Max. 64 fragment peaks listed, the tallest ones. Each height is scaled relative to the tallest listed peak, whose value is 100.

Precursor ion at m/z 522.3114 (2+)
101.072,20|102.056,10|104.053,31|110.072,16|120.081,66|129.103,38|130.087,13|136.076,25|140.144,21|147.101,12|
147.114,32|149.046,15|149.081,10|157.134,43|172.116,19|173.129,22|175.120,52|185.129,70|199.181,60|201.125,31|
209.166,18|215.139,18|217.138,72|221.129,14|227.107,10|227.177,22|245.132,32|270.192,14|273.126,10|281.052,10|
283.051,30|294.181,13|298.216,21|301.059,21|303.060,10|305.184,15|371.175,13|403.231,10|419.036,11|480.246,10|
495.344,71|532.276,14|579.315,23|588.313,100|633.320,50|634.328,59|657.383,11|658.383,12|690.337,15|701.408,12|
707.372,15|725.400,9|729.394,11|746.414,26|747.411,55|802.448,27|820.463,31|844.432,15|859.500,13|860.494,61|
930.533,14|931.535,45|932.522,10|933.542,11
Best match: IALLTELDR (confident)
Modifications: none
Mass error: +5.7 ppm
Bonds covered: 7 of 8
Precursor neutral mass: 1042.608 Da
Peak assignments: 185.129 b2, 175.120 y1, 633.320 y5, 157.134 a2, 746.414 y6, 298.216 b3, 532.276 y4, 930.533 y8, 859.500 y7, 729.394 y6-NH3, 273.126 y2-NH3, 403.231 y3, 102.056 immonium E

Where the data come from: The biological material was derived from Saccharomyces cerevisiae. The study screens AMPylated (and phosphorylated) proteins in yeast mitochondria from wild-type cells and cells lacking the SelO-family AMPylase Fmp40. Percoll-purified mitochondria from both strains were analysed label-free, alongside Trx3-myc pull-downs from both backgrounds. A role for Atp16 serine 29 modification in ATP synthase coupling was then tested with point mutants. Sample conditions: material: mitochondria; genotype: wild type; method: Orbitrap Exploris 480, DDA positive mode. Digestion protease: trypsin. MS/MS fragmentation: HCD.